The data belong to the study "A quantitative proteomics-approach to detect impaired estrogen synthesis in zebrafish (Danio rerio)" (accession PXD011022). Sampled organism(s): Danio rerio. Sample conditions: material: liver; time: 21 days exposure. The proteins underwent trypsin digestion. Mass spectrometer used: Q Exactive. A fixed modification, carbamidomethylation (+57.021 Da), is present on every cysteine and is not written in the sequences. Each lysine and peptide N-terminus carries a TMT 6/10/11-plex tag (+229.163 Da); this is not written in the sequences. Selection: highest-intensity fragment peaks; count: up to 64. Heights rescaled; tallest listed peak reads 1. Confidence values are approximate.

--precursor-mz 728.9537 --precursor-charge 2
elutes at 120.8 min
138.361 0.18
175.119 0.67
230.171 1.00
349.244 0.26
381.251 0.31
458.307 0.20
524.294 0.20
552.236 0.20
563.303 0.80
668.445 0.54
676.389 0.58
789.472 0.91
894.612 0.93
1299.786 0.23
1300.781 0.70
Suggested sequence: FADILPIGLLR (0.99)
Calculated mass: 1455.9016 Da; Mass error: -6.0 ppm; Intensity explained: 80%; Cleavages seen: 5 of 10; Organism: Danio rerio; Observed mass: 1455.893 Da
Annotated peaks:
175.119	y1+
230.171	cleaved tag
349.244	a1+
381.251	int LPIG
458.307	y4+
563.303	b3+
668.445	y6+
676.389	b4+
789.472	b5+
894.612	y8+